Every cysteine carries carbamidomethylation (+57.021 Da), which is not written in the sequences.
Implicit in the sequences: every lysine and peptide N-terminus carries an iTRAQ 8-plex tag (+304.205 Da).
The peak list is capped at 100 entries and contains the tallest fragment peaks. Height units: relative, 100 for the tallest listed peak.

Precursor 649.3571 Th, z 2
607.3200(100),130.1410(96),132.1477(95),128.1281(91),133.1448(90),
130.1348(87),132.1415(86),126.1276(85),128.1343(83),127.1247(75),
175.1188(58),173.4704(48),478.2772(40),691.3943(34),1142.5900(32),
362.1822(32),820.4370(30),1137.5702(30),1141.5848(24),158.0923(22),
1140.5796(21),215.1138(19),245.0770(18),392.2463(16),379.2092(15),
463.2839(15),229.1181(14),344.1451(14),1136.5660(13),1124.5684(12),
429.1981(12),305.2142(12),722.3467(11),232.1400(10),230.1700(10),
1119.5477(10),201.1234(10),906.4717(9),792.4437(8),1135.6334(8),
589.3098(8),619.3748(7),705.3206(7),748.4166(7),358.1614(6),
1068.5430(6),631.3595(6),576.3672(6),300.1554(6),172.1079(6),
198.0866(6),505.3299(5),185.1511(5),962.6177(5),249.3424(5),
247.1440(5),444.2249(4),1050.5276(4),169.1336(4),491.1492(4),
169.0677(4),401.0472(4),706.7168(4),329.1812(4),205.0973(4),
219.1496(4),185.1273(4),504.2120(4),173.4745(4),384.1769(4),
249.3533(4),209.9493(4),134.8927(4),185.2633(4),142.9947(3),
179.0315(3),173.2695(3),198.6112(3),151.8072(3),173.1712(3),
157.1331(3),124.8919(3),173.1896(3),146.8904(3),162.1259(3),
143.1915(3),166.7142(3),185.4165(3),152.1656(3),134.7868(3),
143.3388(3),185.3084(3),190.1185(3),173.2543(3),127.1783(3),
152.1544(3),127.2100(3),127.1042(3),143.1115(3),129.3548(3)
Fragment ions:
* 175.1188 = y1
* 232.1400 = y2
* 379.2092 = y3
* 478.2772 = y4
* 607.3200 = y5
* 722.3467 = y6
* 906.4717 = y8
* 392.2463 = b1
* 463.2839 = b2
* 576.3672 = b3
* 691.3943 = b4
* 820.4370 = b5
* 158.0923 = y1-NH3
* 215.1138 = y2-NH3
* 362.1822 = y3-NH3
* 589.3098 = y5-H2O
* 705.3206 = y6-NH3
* 792.4437 = a5
* 300.1554 = ALD internal
* 344.1451 = DEV internal
* 358.1614 = LDE internal
* 429.1981 = ALDE internal
* 305.2142 = whole tag
Peptide candidates:
* SALDEVFGR (0.99)
PTMs: only the fixed ones | Formula: C50[13C]7H92N15[15N]O18 | Calculated mass: 1296.6981 Da | Precursor error: +1.2 ppm | Intensity explained: 28% | Backbone bonds with an ion: 8 of 8 | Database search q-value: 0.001 | Source protein: Protein PAL1 (PAL1, Q05518) | Organism: Saccharomyces cerevisiae | Precursor neutral mass: 1296.700 Da

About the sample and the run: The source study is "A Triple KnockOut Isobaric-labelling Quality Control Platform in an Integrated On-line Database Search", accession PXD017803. Species sampled: Saccharomyces cerevisiae. Proteins were digested with trypsin. Precursor fragmentation: HCD.